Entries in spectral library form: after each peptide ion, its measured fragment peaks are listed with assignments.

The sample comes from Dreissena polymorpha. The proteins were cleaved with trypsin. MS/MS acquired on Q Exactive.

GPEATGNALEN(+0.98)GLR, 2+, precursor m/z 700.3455
101.071 (236)
102.055 (152) [immonium E]
104.053 (59)
110.072 (708)
115.086 (69)
120.081 (398)
127.087 (867) [a2]
129.102 (999)
130.085 (160)
136.076 (871)
136.087 (80)
147.113 (270)
155.081 (628) [b2]
158.092 (67) [y1-NH3]
159.090 (68)
166.060 (70)
171.112 (58) [int. GL]
173.091 (59) [int. AT]
173.128 (910)
175.119 (567) [y1]
178.051 (57)
185.164 (142)
187.143 (67)
199.106 (140) [int. PE-CO]
201.085 (152) [int. EA]
201.123 (397)
213.158 (59)
215.139 (77)
226.117 (58)
227.101 (200) [int. PE]
249.157 (191)
255.143 (180)
256.127 (238) [a3]
266.111 (76) [b3-H2O]
272.171 (82)
284.125 (508) [b3]
292.128 (66)
298.137 (83) [int. PEA]
328.184 (200)
345.225 (887) [y3]
459.252 (85)
460.252 (345) [y4]
486.303 (668)
544.268 (262)
589.288 (199) [y5]
657.366 (60)
702.373 (198) [y6]
773.404 (222) [y7]
808.419 (67)
822.392 (63)
823.404 (143)
845.930 (76)
871.420 (61)
878.441 (63)
886.467 (70)
887.443 (157) [y8]
897.468 (76)
944.473 (545) [y9]
1045.526 (475) [y10]
1069.473 (140)
1087.524 (67)
1116.564 (424) [y11]
1117.550 (137)
1245.597 (81) [y12]
Estimated probability: 99%